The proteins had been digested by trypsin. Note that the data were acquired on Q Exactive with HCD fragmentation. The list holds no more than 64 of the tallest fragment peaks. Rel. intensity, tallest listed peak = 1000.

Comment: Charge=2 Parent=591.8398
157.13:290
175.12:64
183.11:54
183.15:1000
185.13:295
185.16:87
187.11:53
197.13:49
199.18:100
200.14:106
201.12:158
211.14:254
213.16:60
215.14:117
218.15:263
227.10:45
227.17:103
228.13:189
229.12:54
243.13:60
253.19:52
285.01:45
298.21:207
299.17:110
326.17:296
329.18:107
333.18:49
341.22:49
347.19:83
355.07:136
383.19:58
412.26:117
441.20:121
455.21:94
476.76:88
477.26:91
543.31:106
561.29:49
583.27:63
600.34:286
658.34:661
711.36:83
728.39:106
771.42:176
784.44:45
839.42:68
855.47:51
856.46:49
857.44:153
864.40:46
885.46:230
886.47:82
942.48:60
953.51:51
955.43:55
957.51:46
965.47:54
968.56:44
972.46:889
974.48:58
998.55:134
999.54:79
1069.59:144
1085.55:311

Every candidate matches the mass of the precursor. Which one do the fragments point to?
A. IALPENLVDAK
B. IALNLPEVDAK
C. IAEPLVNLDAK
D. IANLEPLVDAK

Chosen: B (IALNLPEVDAK). Compare the matched b and y ions: 7 for A, 11 for B, 5 for C and 8 for D.

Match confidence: 0.99
Fragment matches:
* 218.15 = y2
* 333.18 = y3
* 561.29 = y5
* 658.34 = y6
* 771.42 = y7
* 885.46 = y8
* 998.55 = y9
* 1069.59 = y10
* 185.13 = b2
* 298.21 = b3
* 412.26 = b4
* 200.14 = y2-H2O
* 201.12 = y2-NH3
* 157.13 = a2
* 299.17 = int(ALN)
* 326.17 = int(PEV)
* 341.22 = int(LNL)
* 441.20 = int(PEVD)